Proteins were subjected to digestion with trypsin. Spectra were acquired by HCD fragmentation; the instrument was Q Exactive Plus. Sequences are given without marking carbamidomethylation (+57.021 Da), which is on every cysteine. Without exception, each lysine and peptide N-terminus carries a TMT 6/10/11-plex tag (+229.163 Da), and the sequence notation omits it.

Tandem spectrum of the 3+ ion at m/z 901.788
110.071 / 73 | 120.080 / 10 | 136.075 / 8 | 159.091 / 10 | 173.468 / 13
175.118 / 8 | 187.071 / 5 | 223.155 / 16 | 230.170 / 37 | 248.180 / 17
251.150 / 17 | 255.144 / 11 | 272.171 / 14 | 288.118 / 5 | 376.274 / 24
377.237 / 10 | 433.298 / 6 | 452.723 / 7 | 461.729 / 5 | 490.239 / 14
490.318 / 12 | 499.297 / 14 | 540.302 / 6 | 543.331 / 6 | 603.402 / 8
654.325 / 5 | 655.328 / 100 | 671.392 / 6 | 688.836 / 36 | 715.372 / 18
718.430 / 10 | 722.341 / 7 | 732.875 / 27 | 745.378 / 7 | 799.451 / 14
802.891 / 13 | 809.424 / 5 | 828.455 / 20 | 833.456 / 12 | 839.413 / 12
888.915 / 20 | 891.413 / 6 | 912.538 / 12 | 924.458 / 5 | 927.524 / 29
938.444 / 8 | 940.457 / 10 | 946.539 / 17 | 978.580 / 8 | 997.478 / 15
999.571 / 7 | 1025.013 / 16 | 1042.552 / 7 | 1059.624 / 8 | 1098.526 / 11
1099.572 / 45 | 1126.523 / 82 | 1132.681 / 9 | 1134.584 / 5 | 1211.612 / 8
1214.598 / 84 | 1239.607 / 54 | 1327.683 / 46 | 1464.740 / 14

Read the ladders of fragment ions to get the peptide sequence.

The neutral mass of the precursor (m/z 901.788, 3+) is 2702.342 Da.

Starting from water plus a proton (19.018), the y series reads from the C-terminus:
y1 175.118: +156.100 = R
y2 272.171: +97.053 = P
y4 499.297: +227.126 = tentatively A + R, or L/I + N, or Q + V, order unknown
y6 715.372: +216.075 = tentatively D + T, or E + S, order unknown
y7 828.455: +113.083 = L/I
y8 927.524: +99.069 = V
y9 1042.552: +115.028 = D
y10 1099.572: +57.020 = G
y11 1214.598: +115.026 = D
y12 1327.683: +113.085 = L/I
y13 1464.740: +137.057 = H
Whole peptide (MH+) minus the last y ion: 1238.61 = a stretch of undetermined residues

b series | from N-terminus | start H+ (1.007):
b1 377.237: +376.230 = F with the terminal +229.16
b2 540.302: +163.065 = Y
b3 655.328: +115.026 = D
b5 839.413: +184.085 = tentatively P + S, order unknown
b6 940.457: +101.044 = T
b7 997.478: +57.021 = G
b8 1126.523: +129.045 = E
b9 1239.607: +113.084 = L/I

The steps fix FYD<gap 184.085>TGELHLDGDVL<gap 216.075><gap 227.126>PR, where a mass stands for residues that they leave open. L = Leu or Ile.

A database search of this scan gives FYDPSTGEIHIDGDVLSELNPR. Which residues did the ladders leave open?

Gap 184.085 -> PS (184.085)
Gap 216.075 -> SE (216.075)
Gap 227.126 -> LN (227.127)
The peptide's calculated mass is 2702.339 Da.

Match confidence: 99%
Assignments:
mz,ion
110.071,immonium H
120.080,immonium F
136.075,immonium Y
175.118,y1
187.071,GE internal
223.155,IH-CO internal
230.170,cleaved tag
251.150,IH internal
255.144,y2-NH3
272.171,y2
288.118,TGE internal
377.237,b1
499.297,y4
540.302,b2
655.328,b3
688.836,b10²⁺
715.372,y6
732.875,y13²⁺
745.378,b11²⁺
802.891,b12²⁺
828.455,y7
839.413,b5
888.915,b14²⁺
924.458,y17-NH3²⁺
927.524,y8
938.444,b15²⁺
940.457,b6
997.478,b7
1025.013,y19²⁺
1042.552,y9
1098.526,a8
1099.572,y10
1126.523,b8
1211.612,a9
1214.598,y11
1239.607,b9
1327.683,y12
1464.740,y13